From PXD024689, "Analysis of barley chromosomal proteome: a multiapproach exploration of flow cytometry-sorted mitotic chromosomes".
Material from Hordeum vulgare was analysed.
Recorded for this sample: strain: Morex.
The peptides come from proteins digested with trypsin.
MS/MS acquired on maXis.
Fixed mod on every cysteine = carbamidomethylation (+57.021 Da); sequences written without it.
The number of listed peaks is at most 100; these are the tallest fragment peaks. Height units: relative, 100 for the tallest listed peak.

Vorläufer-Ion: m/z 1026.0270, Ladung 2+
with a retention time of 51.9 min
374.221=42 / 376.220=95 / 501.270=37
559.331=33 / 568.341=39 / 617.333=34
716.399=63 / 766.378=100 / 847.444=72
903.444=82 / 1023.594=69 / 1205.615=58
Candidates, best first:
1) FGIVEGLMTTVHAM[Oxidation]TATQK, probability 90%
Mods: oxidation on M14 | Chemical formula: C89H147N23O28S2 | Theoretical neutral mass: 2050.0227 Da | Matched intensity: 57% | Backbone bonds with an ion: 5 of 18 | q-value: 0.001 | Protein match: Glyceraldehyde-3-phosphate dehydrogenase 2, cytosolic (GAPC, P08477) | Species: Hordeum vulgare | Neutral mass: 2050.039 Da
Peak labels:
* 376.220 = y3
* 766.378 = y7
* 903.444 = y8
* 716.399 = b7
* 847.444 = b8